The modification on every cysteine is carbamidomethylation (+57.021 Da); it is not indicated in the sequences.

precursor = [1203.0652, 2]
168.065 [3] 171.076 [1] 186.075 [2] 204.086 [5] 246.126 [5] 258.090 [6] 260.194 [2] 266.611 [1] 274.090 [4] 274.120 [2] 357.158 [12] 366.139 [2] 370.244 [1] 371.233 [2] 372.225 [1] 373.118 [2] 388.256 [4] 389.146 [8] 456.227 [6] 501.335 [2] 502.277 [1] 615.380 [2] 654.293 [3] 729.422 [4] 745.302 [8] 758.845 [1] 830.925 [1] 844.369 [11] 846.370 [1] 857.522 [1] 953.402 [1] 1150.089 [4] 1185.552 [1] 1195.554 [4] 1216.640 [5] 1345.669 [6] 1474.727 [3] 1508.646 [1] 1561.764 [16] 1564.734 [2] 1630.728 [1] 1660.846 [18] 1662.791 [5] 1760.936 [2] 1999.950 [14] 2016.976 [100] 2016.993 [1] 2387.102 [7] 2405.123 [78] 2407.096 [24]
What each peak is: 260.194 -> y2, 388.256 -> y3, 501.335 -> y4, 615.380 -> y5, 729.422 -> y6, 857.522 -> y7, 1216.640 -> y10, 1345.669 -> y11, 1474.727 -> y12, 1561.764 -> y13, 1660.846 -> y14, 830.925 -> y14(2+), 2016.976 -> y17, 274.120 -> b2, 389.146 -> b3, 745.302 -> b6, 844.369 -> b7, 370.244 -> y3-18, 371.233 -> y3-17, 1999.950 -> y17-17, 246.126 -> a2, 2405.123 -> parent, 258.090 -> int(PC), 357.158 -> int(PCV), 373.118 -> int(DPC), 456.227 -> int(PCVV)
Best candidate: CLDPCVVSEENMNKNNIQLK
Probability: 0.99
Mods: only the fixed ones
Theoretical neutral mass: 2404.1185 Da
Precursor error: -1.1 ppm
Explained intensity: 80%
Cleavages seen: 13 of 19
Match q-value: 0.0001
Protein: Complement factor H-related protein 5 (CFHR5, Q9BXR6)
Residues: 503-522
Organism: Homo sapiens
Neutral mass: 2404.116 Da
Residues the ladder does not order: C1-L2, P4-V6, N11-N13, L19-K20

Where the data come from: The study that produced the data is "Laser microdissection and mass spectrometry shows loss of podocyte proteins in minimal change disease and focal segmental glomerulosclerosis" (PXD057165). The biological material was derived from Homo sapiens. Recorded for this sample: material: kidney glomeruli (laser-microdissected, FFPE biopsy); clinical group: membranous nephropathy. Proteins were proteolysed with trypsin. The instrument in this experiment was Q Exactive.